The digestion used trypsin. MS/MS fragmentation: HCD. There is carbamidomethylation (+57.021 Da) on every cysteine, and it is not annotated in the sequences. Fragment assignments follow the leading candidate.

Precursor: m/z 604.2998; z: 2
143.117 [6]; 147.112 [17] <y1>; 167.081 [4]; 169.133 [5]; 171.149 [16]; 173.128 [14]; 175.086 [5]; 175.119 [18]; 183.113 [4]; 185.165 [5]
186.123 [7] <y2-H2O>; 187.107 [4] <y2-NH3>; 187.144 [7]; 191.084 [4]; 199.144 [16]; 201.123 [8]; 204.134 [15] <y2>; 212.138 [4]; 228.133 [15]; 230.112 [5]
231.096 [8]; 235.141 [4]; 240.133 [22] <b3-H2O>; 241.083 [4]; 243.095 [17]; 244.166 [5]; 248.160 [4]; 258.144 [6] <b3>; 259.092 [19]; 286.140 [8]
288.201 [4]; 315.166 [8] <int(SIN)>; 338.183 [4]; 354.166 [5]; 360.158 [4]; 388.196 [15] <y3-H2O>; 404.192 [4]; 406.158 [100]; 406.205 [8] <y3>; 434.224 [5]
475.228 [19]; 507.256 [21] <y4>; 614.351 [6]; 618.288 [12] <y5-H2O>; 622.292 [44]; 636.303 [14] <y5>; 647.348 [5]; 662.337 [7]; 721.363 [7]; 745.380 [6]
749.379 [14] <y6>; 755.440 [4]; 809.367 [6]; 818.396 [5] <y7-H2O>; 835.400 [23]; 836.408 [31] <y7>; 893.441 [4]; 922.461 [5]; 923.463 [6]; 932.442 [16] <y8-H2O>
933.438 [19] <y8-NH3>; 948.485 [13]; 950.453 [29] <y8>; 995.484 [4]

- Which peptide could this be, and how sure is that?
  GSINSLETW(ox)GK
Assignment confidence: probable, 90%

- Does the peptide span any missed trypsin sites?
  No missed sites.

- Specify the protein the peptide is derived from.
  Small ribosomal subunit protein bS6 (rpsF, Q6MRP3, Bdellovibrio bacteriovorus), residues 41 to 51.